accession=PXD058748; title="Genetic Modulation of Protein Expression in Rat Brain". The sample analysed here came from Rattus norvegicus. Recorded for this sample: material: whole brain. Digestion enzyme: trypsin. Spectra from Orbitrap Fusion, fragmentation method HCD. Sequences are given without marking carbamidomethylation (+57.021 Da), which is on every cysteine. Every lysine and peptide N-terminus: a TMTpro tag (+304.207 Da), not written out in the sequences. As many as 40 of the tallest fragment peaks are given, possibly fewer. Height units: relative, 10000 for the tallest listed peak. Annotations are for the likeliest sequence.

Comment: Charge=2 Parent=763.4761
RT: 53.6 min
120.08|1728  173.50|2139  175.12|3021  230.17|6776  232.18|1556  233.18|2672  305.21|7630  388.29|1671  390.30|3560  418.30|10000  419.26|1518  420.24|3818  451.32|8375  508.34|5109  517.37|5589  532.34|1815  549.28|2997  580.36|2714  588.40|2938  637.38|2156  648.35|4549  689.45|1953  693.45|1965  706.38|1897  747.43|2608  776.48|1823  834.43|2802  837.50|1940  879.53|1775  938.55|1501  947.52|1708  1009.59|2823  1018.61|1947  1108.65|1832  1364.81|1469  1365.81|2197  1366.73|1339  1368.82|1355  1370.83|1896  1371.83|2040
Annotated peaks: y1 +K at 451.32 | y2 +G at 508.34 | y3 +E at 637.38 | y5 +SL at 837.50 | y5++ at 419.26 | y6 +T at 938.55 | y7 +A at 1009.59 | y8 +V at 1108.65 | b1 +L at 418.30 | b2 +V at 517.37 | b3 +A at 588.40 | b4 +T at 689.45 | b5 +S at 776.48 | b7 +LE at 1018.61 | a1 at 390.30 | tag ion at 305.21
Sequence: LVATSLEGK
P(correct): 99%
Mods: only the fixed ones; Molecular formula: C56[13C]14H122N12[15N]4O20; Monoisotopic mass: 1524.9372 Da; Backbone bonds with an ion: 8 of 8; Neutral mass: 1524.938 Da; Residues the ladder does not order: none